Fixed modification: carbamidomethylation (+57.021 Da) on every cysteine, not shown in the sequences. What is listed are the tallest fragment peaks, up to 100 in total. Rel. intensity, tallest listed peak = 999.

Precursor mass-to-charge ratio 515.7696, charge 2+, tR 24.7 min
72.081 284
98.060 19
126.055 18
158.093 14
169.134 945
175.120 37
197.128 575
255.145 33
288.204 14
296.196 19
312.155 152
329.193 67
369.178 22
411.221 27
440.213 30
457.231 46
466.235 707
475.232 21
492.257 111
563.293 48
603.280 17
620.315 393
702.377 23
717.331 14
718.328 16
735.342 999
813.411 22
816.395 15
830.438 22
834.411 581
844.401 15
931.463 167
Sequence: VPVDGAYGPR, very strong
Mods: none
Theoretical neutral mass: 1029.5243 Da
Precursor error: +0.3 ppm
Bonds covered: 8 of 9
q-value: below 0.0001
From protein: N-acetylmuramoyl-L-alanine amidase (Cell wall hydrolase) (Autolysin) (FRAAL2794, Q0RM14)
Location: 12-21
Species: Frankia alni
Measured neutral mass: 1029.525 Da
Order taken from the database: G8-P9
Explained peaks: 72.08 (immonium V), 158.09 (y1-NH3+), 169.13 (a2+), 175.12 (y1+), 197.13 (b2+), 255.15 (y2-NH3+), 296.20 (b3+), 312.16 (int(PVD)), 329.19 (y3+), 369.18 (int(PVDG)), 411.22 (b4+), 440.21 (int(PVDGA)), 457.23 (y9-H2O++), 466.24 (y9++), 475.23 (y4-NH3+), 492.26 (y4+), 563.29 (y5+), 603.28 (int(PVDGAY)), 620.32 (y6+), 717.33 (y7-H2O+), 735.34 (y7+), 816.40 (y8-H2O+), 834.41 (y8+), 931.46 (y9+)

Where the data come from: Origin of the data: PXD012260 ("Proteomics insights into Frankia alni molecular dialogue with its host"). Taxonomy: Frankia alni ACN14a. Conditions of this sample: strain: ACN14a. Peptides were generated by digestion with trypsin. The experiment used Q Exactive as its mass spectrometer.